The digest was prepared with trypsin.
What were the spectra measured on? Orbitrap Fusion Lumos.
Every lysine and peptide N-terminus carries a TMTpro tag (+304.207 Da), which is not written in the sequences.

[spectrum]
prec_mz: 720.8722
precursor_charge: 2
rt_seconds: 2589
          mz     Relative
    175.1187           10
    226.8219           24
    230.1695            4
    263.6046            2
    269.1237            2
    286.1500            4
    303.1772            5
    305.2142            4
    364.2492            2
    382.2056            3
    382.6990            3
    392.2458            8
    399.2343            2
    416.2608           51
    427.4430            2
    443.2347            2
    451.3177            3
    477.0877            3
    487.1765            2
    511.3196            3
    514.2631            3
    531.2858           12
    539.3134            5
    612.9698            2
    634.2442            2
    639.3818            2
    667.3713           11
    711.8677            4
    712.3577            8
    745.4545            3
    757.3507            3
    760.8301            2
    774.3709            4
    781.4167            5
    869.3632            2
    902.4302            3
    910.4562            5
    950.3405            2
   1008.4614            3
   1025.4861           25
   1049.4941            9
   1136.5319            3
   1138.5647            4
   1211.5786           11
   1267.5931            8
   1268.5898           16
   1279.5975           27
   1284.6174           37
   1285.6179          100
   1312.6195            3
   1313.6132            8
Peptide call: SFQNEDLQR
Confidence: 0.99
Mods: only the fixed ones
Mass error: -2.1 ppm
Intensity explained: 42%
Cleavages seen: 8 of 8
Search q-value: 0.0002
Residues the ladder does not order: none
Marked peaks:
175.1187,y_1+ +R
303.1772,y_2+ +Q
416.2608,y_3+ +L
531.2858,y_4+ +D
774.3709,y_6+ +NE
902.4302,y_7+ +Q
1049.4941,y_8+ +F
392.2458,b_1+ +S
539.3134,b_2+ +F
667.3713,b_3+ +Q
781.4167,b_4+ +N
910.4562,b_5+ +E
1025.4861,b_6+ +D
1138.5647,b_7+ +L
286.1500,y_2-NH3+
399.2343,y_3-NH3+
514.2631,y_4-NH3+
757.3507,y_6-NH3+
1008.4614,b_6-NH3+
364.2492,a_1+
511.3196,a_2+
639.3818,a_3+
711.8677,precursor-H2O++
712.3577,precursor-NH3++
487.1765,internal QNED
305.2142,intact tag